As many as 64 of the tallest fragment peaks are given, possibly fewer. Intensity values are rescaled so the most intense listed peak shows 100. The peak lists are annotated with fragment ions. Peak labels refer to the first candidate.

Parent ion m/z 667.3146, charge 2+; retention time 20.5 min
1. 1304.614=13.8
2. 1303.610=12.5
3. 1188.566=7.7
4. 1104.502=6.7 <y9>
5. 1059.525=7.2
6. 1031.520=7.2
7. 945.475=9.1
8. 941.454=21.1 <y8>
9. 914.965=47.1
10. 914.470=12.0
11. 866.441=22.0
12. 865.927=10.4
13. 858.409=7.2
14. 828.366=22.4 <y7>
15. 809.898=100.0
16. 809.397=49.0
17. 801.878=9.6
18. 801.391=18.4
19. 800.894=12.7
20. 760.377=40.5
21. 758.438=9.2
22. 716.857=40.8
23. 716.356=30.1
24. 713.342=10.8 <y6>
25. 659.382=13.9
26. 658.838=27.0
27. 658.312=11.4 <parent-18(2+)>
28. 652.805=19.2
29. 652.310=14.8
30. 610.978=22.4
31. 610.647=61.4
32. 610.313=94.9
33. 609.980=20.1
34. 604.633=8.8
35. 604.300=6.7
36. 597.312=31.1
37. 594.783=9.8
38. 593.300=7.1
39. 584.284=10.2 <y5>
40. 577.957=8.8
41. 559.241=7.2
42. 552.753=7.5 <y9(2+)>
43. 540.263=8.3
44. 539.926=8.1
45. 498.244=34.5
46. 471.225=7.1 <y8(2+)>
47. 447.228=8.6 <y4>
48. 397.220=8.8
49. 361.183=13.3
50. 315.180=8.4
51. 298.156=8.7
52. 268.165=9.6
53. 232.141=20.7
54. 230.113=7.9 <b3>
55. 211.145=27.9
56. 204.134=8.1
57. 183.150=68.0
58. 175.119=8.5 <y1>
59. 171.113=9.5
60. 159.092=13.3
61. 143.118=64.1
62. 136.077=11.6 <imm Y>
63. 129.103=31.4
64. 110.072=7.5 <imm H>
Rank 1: GATYLDEHGQSR
Assignment confidence: 90%
Not ruled out: n/a
Molecular formula: C55H84N18O21 | Bond coverage: 7 of 11 | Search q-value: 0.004 | Source protein: Proline--tRNA ligase (proS, A0A1M6B4B7) | Neutral mass: 1332.615 Da | Specificity: one end was not made by the enzyme

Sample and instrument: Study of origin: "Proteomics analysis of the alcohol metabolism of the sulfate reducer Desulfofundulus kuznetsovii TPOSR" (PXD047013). Sample source (organism): Desulfofundulus sp. TPOSR. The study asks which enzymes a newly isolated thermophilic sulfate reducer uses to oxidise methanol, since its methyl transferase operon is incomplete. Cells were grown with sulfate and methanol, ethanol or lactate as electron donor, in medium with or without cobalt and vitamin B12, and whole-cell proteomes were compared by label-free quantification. Proteolysis was carried out with trypsin. Mass spectrometer Orbitrap Exploris 480, fragmentation HCD.